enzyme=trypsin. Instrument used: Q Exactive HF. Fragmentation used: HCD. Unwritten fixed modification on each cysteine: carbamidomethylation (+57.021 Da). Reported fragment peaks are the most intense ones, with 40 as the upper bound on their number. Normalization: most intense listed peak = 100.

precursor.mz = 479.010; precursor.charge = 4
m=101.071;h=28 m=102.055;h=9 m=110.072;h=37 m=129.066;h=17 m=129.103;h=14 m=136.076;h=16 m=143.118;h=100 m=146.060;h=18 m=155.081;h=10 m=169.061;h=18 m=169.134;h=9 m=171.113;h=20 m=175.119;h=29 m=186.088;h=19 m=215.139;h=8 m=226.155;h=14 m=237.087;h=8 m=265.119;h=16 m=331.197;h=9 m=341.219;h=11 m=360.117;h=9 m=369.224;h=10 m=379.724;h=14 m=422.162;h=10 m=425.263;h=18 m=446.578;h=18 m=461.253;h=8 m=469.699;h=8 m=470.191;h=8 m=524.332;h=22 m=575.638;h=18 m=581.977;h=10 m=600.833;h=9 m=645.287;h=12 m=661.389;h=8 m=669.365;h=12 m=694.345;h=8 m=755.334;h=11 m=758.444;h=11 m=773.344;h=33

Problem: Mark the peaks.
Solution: a2 at 143.118, imm H at 110.072, y1 at 175.119, y4 at 524.332, b2 at 171.113, AN internal at 186.088, y11+++ at 446.578, y3 at 425.263, imm Y at 136.076, y6++ at 379.724, y11++ at 669.365, y6 at 758.444, y10++ at 600.833, y5++ at 331.197, imm E at 102.055, y5 at 661.389

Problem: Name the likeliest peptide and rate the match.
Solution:
1) GLEYLHEKANPHVIHR - 99%